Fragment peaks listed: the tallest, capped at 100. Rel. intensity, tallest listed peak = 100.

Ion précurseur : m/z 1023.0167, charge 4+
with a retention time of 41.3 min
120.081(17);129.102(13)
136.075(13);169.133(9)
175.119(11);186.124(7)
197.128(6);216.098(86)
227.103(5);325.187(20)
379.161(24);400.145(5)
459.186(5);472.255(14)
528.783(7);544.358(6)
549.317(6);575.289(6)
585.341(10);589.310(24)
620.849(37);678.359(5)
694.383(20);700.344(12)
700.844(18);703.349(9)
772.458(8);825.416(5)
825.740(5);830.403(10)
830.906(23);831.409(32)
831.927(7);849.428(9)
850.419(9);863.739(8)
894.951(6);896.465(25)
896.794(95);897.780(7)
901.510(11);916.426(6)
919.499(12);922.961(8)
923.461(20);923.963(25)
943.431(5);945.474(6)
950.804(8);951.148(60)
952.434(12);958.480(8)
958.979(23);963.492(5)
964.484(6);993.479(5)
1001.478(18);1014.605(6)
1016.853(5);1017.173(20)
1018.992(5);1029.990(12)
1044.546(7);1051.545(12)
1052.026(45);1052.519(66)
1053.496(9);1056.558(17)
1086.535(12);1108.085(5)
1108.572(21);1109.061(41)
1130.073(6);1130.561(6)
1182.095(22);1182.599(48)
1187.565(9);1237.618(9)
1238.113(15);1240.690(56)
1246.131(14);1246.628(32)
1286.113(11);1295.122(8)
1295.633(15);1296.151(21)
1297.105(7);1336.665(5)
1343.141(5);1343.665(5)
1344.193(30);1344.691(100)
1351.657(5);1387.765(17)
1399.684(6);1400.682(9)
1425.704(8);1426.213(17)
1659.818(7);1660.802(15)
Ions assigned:
m/z 175.119: y1
m/z 544.358: y4
m/z 901.510: y7
m/z 1014.605: y8
m/z 1240.690: y10
m/z 620.849: y10(2+)
m/z 1387.765: y11
m/z 694.383: y11(2+)
m/z 1044.546: y18(2+)
m/z 589.310: b5
m/z 849.428: b7
m/z 916.426: b16(2+)
m/z 1001.478: b18(2+)
m/z 1029.990: b19(2+)
m/z 1086.535: b20(2+)
m/z 1187.565: b22(2+)
m/z 1295.122: b24(2+)
m/z 863.739: b24(3+)
m/z 1351.657: b25(2+)
m/z 1344.691: y24-18(2+)
m/z 831.409: b7-18
m/z 943.431: b17-17(2+)
m/z 1286.113: b24-18(2+)
m/z 1343.141: b25-17(2+)
m/z 120.081: immonium F
m/z 136.075: immonium Y
m/z 1295.633: b24(2+) isotope
Likeliest peptide: DFRGLPYKSFDGNGNYAVGISDQSIFPEIELDQIKR
Assignment confidence: good, 90%
Formula: C184H278N48O58
Theoretical neutral mass: 4088.0280 Da
Share of listed intensity explained: 29%
Protein: Large ribosomal subunit protein uL5 (rplE, B2UQM3)
Location: 115-150
Neutral mass: 4088.038 Da
Order not fixed by the main ion series: D1-L5, P6-Y7, K8-Y16, A17-V18, S21-D22, Q23-S24, P27-E28, E30-D32, Q33-K35
Probably co-isolated: TNYPVQFIWAGKPYPMDHGAIEIFNR (3+, m/z 1022.18): b2 216.098, b3 379.161, y4 549.317, y5 678.359, y8 919.499, b8 963.492, y9 1056.558, y12 1399.684

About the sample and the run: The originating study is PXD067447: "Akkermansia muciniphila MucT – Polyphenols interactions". Organism: Akkermansia muciniphila ATCC BAA-835. The sample: strain: MucT (ATCC BAA-835); material: cells; medium: basal medium; treatment: vehicle control; time: 21 h. Digestion of the proteins employed trypsin. The mass spectrometer used was Orbitrap Exploris 480, with HCD as the fragmentation method.